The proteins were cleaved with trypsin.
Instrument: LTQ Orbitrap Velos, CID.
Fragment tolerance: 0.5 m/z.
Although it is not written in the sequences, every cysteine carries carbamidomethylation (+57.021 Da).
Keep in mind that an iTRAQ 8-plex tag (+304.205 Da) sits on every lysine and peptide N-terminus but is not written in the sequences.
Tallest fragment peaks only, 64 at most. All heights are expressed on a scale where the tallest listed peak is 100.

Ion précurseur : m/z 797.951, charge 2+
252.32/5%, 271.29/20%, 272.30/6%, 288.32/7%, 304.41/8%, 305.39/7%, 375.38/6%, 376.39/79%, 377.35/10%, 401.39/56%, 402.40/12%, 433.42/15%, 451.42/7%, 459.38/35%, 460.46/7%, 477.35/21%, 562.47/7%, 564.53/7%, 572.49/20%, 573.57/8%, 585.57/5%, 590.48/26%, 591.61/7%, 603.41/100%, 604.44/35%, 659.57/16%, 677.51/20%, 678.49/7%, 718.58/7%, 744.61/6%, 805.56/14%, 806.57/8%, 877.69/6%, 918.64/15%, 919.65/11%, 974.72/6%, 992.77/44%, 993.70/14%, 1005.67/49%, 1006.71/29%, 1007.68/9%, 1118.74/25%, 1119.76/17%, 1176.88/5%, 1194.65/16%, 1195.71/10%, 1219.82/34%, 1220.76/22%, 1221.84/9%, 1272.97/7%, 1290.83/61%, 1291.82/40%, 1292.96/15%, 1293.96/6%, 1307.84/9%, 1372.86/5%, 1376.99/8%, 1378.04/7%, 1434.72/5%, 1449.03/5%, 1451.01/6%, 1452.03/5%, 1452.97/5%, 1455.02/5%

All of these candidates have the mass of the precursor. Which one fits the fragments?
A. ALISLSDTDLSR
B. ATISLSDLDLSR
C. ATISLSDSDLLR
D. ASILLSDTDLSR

Selected: C, ATISLSDSDLLR. Tally of matched b and y ions: 6 for A, 16 for B, 18 for C and 5 for D.

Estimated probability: 0.99
Ion assignments: y2-NH3+ = 271.29, y2+ = 288.32, b1+ = 376.39, b1+ iso1 = 377.35, y3+ = 401.39, y3+ iso1 = 402.40, b2-H2O+ = 459.38, b2-H2O+ iso1 = 460.46, b2+ = 477.35, a3+ = 562.47, b3-H2O+ = 572.49, b3-H2O+ iso1 = 573.57, y5-H2O+ = 585.57, b3+ = 590.48, b3+ iso1 = 591.61, y5+ = 603.41, y5+ iso1 = 604.44, b4-H2O+ = 659.57, b4+ = 677.51, b4+ iso1 = 678.49, y6+ = 718.58, y7+ = 805.56, y7+ iso1 = 806.57, b6+ = 877.69, y8+ = 918.64, y8+ iso1 = 919.65, b7-H2O+ = 974.72, b7+ = 992.77, b7+ iso1 = 993.70, y9+ = 1005.67, y9+ iso1 = 1006.71, y10+ = 1118.74, y10+ iso1 = 1119.76, b9+ = 1194.65, b9+ iso1 = 1195.71, y11+ = 1219.82, y11+ iso1 = 1220.76, b10+ = 1307.84